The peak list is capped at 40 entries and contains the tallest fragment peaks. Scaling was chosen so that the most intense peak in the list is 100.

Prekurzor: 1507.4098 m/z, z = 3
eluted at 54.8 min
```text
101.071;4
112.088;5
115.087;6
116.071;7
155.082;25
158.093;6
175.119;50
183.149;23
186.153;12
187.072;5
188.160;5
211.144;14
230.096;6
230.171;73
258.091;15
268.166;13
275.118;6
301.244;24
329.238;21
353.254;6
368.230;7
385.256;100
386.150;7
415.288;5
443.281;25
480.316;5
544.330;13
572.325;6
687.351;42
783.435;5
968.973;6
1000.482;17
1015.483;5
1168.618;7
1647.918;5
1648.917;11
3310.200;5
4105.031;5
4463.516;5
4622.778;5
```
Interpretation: [+229.1629]-VNEDTM[+15.9949]EPLRDSEGLC[+57.0215]IPC[+57.0215]QPGEPGLLVGQINQQDPLR
Match confidence: tentative
Neutral mass: 4519.208 Da
Fragment assignments:
385.256: y3+
230.171: intact tag
175.119: y1+
687.351: b4+
443.281: b2+
155.082: int(PG)
301.244: a1+
183.149: int(PL-CO)
329.238: b1+
1000.482: b7-CH4SO+
258.091: int(PC[+57.0215])
211.144: int(PL)
268.166: int(PGL)
544.330: a3+
1168.618: y10+
368.230: y3-NH3+
386.150: int(PC[+57.0215]Q)
572.325: b3+
230.096: int(PC[+57.0215]-CO)
158.093: y1-NH3+
187.072: int(EG)
1647.918: y15+
415.288: a2+
112.088: imm(R-NH3)
480.316: int(PGLLV)
101.071: imm(Q)

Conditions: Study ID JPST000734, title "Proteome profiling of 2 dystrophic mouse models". Sample origin: Mus musculus. The sample: strain: C57BL/6 background; material: tibialis anterior muscle; health: mixed: healthy and Duchenne muscular dystrophy models; time: 80 weeks of age; multiplexed genotypes: wild type, mdx, mdx52 (3 mice each); fraction: IEF fraction 10. The peptides result from digestion with trypsin. Acquired on Q Exactive with HCD.